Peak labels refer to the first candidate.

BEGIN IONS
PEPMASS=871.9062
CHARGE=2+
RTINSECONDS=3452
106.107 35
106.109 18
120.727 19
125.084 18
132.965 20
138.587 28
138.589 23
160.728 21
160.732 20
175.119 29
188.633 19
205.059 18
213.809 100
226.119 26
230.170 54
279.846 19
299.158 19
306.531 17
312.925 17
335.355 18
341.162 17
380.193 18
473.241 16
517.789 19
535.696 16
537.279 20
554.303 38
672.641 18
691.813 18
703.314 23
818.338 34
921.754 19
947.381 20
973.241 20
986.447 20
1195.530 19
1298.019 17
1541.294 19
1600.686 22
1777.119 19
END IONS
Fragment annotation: y1 175.119 | cleaved tag 230.170 | y5-NH3 537.279 | y5 554.303 | b4 703.314 | b5 818.338 | b6 947.381
Best match: [+229.1629]-NEDDDELEPGPQR
Probability: 0.90
PTMs: a TMT 6/10/11-plex tag on the N-terminus | Chemical formula: C68[13C]4H112N19[15N]O30 | Calculated mass: 1741.7958 Da | Mass error: +1.2 ppm | Intensity explained: 23% | Bond coverage: 5 of 12 | Protein match: RNA-binding protein 8A (tsu, Q9V535) | Order not shown by the fragments: N1-D4, L7-E8, P9-Q12

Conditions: The sample material stems from Drosophila melanogaster. The sample: material: whole embryos; time: 3-5 h after egg laying (post-MZT); extract: iPOND streptavidin pull-down of EdU-labelled nascent chromatin; multiplexed conditions: EdU pulse and thymidine chase replicates. Protein cleavage by trypsin. Fragmentation type: HCD.